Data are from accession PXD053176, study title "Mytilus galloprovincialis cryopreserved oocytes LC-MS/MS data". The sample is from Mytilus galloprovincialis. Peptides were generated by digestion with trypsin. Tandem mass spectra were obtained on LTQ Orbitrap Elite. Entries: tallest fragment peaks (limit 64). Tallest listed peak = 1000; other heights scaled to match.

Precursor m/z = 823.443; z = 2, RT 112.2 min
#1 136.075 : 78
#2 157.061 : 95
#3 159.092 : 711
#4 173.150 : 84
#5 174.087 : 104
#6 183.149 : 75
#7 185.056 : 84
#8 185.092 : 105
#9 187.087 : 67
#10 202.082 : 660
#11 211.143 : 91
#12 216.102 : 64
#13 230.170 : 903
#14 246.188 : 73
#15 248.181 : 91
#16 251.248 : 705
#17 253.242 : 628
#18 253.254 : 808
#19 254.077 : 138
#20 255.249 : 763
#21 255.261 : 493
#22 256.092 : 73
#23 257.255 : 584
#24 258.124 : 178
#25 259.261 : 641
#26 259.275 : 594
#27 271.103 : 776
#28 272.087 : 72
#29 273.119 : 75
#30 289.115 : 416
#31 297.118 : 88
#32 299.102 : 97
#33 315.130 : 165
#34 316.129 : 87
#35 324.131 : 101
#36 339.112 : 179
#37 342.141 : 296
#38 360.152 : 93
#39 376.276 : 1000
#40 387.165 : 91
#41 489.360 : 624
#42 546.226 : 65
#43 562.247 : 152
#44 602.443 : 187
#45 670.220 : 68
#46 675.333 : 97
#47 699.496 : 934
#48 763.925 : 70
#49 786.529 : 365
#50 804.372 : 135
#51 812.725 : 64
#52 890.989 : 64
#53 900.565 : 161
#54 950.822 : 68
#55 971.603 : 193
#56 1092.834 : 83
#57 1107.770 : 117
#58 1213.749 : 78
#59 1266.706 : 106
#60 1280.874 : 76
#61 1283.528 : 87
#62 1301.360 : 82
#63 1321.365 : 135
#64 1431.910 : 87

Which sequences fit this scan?
SNSAWEANSPLLK(tmt) (confidence 99%)

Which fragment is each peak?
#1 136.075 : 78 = ?
#2 157.061 : 95 = ?
#3 159.092 : 711 = Imm-W
#4 173.150 : 84 = ?
#5 174.087 : 104 = a2
#6 183.149 : 75 = internal PL-CO
#7 185.056 : 84 = b2-NH3
#8 185.092 : 105 = internal SP
#9 187.087 : 67 = ?
#10 202.082 : 660 = b2
#11 211.143 : 91 = internal PL
#12 216.102 : 64 = ?
#13 230.170 : 903 = whole tag
#14 246.188 : 73 = ?
#15 248.181 : 91 = ?
#16 251.248 : 705 = ?
#17 253.242 : 628 = ?
#18 253.254 : 808 = ?
#19 254.077 : 138 = ?
#20 255.249 : 763 = ?
#21 255.261 : 493 = ?
#22 256.092 : 73 = ?
#23 257.255 : 584 = ?
#24 258.124 : 178 = internal AW
#25 259.261 : 641 = ?
#26 259.275 : 594 = ?
#27 271.103 : 776 = b3-H2O
#28 272.087 : 72 = b3-NH3
#29 273.119 : 75 = internal NSA
#30 289.115 : 416 = b3
#31 297.118 : 88 = internal EAN-H2O
#32 299.102 : 97 = ?
#33 315.130 : 165 = internal EAN
#34 316.129 : 87 = internal WE
#35 324.131 : 101 = ?
#36 339.112 : 179 = ?
#37 342.141 : 296 = b4-H2O
#38 360.152 : 93 = b4
#39 376.276 : 1000 = y1
#40 387.165 : 91 = internal AWE
#41 489.360 : 624 = y2
#42 546.226 : 65 = b5
#43 562.247 : 152 = ?
#44 602.443 : 187 = y3
#45 670.220 : 68 = ?
#46 675.333 : 97 = ?
#47 699.496 : 934 = y4
#48 763.925 : 70 = ?
#49 786.529 : 365 = y5
#50 804.372 : 135 = ?
#51 812.725 : 64 = ?
#52 890.989 : 64 = ?
#53 900.565 : 161 = y6
#54 950.822 : 68 = ?
#55 971.603 : 193 = y7
#56 1092.834 : 83 = ?
#57 1107.770 : 117 = ?
#58 1213.749 : 78 = ?
#59 1266.706 : 106 = ?
#60 1280.874 : 76 = ?
#61 1283.528 : 87 = ?
#62 1301.360 : 82 = ?
#63 1321.365 : 135 = ?
#64 1431.910 : 87 = ?

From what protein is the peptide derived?
Proprotein convertase subtilisin/kexin type 5 (MGAL_10B076407, A0A8B6DSJ3), residues 542 to 554.

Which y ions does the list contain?
y1, y2, y3, y4, y5, y6 and y7.